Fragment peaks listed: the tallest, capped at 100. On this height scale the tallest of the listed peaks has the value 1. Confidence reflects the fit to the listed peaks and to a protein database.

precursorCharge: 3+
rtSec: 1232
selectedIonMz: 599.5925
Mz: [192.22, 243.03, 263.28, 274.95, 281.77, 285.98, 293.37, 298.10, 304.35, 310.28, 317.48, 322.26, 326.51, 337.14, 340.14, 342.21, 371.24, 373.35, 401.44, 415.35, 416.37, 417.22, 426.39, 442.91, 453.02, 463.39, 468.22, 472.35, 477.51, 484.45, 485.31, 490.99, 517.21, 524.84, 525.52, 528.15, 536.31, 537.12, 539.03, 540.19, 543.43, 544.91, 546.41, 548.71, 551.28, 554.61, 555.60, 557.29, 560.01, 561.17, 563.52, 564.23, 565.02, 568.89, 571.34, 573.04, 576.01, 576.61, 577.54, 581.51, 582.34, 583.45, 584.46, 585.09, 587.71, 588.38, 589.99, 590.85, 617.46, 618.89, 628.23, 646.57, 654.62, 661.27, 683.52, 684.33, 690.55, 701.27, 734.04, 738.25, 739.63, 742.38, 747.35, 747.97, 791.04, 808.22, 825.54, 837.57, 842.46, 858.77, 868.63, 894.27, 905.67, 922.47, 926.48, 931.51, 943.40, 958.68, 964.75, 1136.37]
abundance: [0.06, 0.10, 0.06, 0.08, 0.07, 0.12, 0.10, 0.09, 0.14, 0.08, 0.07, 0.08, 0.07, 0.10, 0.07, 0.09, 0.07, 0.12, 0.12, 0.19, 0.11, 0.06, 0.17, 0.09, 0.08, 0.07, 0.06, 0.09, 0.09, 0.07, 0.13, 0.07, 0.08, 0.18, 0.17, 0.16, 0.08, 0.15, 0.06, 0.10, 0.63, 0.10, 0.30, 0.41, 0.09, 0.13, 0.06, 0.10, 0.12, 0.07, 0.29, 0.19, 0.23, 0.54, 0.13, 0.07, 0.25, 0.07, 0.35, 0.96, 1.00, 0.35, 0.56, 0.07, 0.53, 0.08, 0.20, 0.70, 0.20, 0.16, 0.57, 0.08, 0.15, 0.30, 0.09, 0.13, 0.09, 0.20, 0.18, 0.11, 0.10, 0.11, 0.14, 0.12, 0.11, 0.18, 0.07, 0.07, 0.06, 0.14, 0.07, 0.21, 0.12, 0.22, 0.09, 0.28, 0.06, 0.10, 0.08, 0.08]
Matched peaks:
y2 +ER: 304.35
y5 +GNA: 546.41
y6 +D: 661.27
y7 +F: 808.22
y8 +N: 922.47
y9(2+) +C[Propionamide]: 548.71
y10(2+) +A: 584.46
y11(2+) +S: 628.23
y14(2+) +SAA: 742.38
b5: 472.35
b6 +A: 543.43
b8 +SA: 701.27
b11 +C[Propionamide]NF: 1136.37
b11(2+): 568.89
b15(2+): 747.35
b11-H2O(2+): 560.01
b12-H2O(2+): 617.46
Leading candidate: AQNSAASAC[Propionamide]NFDGNAER - 0.90
Calculated mass: 1795.7544 Da | Cleavages seen: 10 of 16 | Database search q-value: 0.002 | Precursor neutral mass: 1795.756 Da

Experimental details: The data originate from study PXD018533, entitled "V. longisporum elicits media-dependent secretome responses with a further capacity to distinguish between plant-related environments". The sample is from Verticillium longisporum. Recorded for this sample: strain: Vl43; material: culture supernatant (exoproteome); medium: simulated xylem medium; time: 4 days in test medium after 4 days pre-culture. Proteolysis: trypsin. Mass spectrometer: LTQ Orbitrap Velos. Fragmentation method: CID. Fragment tolerance: 0.5 m/z.